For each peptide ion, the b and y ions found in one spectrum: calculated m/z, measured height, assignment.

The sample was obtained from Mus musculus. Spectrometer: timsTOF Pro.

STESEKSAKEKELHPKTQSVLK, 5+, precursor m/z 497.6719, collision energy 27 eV
- 905.471;88 (b16²⁺)
- 900.551;75 (y8)
- 768.941;54 (y13²⁺)
- 704.420;78 (y12²⁺)
- 675.404;98 (y6)
- 534.204;91 (b5)
- 519.309;100 (y9²⁺)
- 450.779;100 (y8²⁺)

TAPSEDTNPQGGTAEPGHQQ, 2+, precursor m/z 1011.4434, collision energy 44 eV
- 1041.448;55 (b10)
- 981.438;59 (y10)
- 924.417;98 (y9)
- 913.390;61 (b9)
- 867.396;70 (y8)
- 816.337;59 (b8)
- 766.348;52 (y7)
- 702.294;62 (b7)
- 695.311;100 (y6)
- 601.246;64 (b6)
- 566.268;97 (y5)
- 469.215;73 (y4)
- 412.194;77 (y3)
- 357.177;59 (b4)

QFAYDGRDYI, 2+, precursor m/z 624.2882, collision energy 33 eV
- 972.442;24 (y8)
- 953.411;16 (b8)
- 901.405;25 (y7)
- 738.342;100 (y6)
- 625.262;26 (b5)
- 623.315;23 (y5)
- 566.293;21 (y4)
- 510.235;18 (b4)
- 410.192;19 (y3)
- 347.171;31 (b3)
- 295.165;11 (y2)

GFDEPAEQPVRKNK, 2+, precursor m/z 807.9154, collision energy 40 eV
- 1069.611;31 (y9)
- 998.574;25 (y8)
- 874.358;45 (b8)
- 869.532;44 (y7)
- 746.299;38 (b7)
- 741.473;96 (y6)
- 617.257;53 (b6)
- 545.352;100 (y4)
- 389.251;87 (y3)
- 320.124;67 (b3)

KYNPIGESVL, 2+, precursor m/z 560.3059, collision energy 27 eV
- 988.510;35 (b9)
- 889.441;100 (b8)
- 828.446;22 (y8)
- 802.409;48 (b7)
- 714.403;49 (y7)
- 673.367;48 (b6)
- 617.350;65 (y6)
- 616.345;76 (b5)
- 504.266;37 (y5)
- 503.261;30 (b4)
- 406.208;14 (b3)

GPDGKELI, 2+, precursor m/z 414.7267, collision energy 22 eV
- 771.425;48 (y7)
- 697.352;100 (b7)
- 674.372;53 (y6)
- 584.267;34 (b6)
- 559.345;76 (y5)
- 502.324;53 (y4)
- 455.225;70 (b5)
- 327.130;19 (b4)

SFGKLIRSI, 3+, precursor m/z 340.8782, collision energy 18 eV
- 786.520;85 (y7)
- 729.498;60 (y6)
- 601.403;100 (y5)
- 488.319;71 (y4)
- 467.298;84 (y8²⁺)
- 393.763;85 (y7²⁺)
- 375.235;60 (y3)
- 365.253;74 (y6²⁺)

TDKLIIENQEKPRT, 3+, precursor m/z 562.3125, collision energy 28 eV
- 1001.501;26 (y8)
- 927.515;34 (b8)
- 872.458;29 (y7)
- 813.472;30 (b7)
- 792.441;40 (y13²⁺)
- 758.416;22 (y6)
- 734.928;54 (y12²⁺)
- 705.385;30 (b12²⁺)
- 684.429;48 (b6)
- 670.880;75 (y11²⁺)
- 630.357;45 (y5)
- 614.338;100 (y10²⁺)
- 592.812;47 (b10²⁺)
- 571.345;53 (b5)
- 557.796;82 (y9²⁺)
- 501.314;67 (y4)
- 501.254;31 (y8²⁺)
- 458.261;37 (b4)
- 436.733;45 (y7²⁺)
- 373.219;48 (y3)
- 345.177;58 (b3)

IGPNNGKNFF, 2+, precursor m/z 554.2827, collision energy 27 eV
- 994.474;66 (y9)
- 942.479;13 (b9)
- 937.453;28 (y8)
- 840.400;29 (y7)
- 795.411;46 (b8)
- 726.357;51 (y6)
- 681.368;22 (b7)
- 612.314;100 (y5)
- 555.293;33 (y4)
- 553.273;11 (b6)
- 496.251;24 (b5)
- 427.198;21 (y3)
- 382.208;17 (b4)
- 313.155;55 (y2)

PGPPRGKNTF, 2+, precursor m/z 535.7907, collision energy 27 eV
- 973.521;99 (y9)
- 916.500;100 (y8)
- 819.447;82 (y7)
- 804.448;22 (b8)
- 690.405;23 (b7)
- 505.288;62 (b5)

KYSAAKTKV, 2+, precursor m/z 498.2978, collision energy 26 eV
- 878.509;33 (b8)
- 867.493;53 (y8)
- 750.414;30 (b7)
- 704.430;100 (y7)
- 649.367;51 (b6)
- 617.398;12 (y6)
- 546.361;42 (y5)
- 521.272;14 (b5)
- 475.324;26 (y4)
- 450.235;34 (b4)
- 347.229;82 (y3)

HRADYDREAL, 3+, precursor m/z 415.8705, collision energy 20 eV
- 952.437;35 (y8)
- 766.373;55 (y6)
- 643.295;56 (b5)
- 603.310;57 (y5)
- 557.755;87 (b9²⁺)
- 554.773;100 (y9²⁺)
- 522.236;53 (b8²⁺)
- 488.283;24 (y4)
- 480.231;58 (b4)
- 457.715;46 (b7²⁺)

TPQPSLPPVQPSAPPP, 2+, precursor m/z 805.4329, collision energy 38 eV
- 1045.568;15 (b10)
- 986.531;23 (y10)
- 917.509;33 (b9)
- 721.388;15 (b7)
- 693.357;26 (y7)
- 624.335;60 (b6)
- 565.298;59 (y6)
- 511.251;57 (b5)
- 381.213;25 (y4)
- 310.176;100 (y3)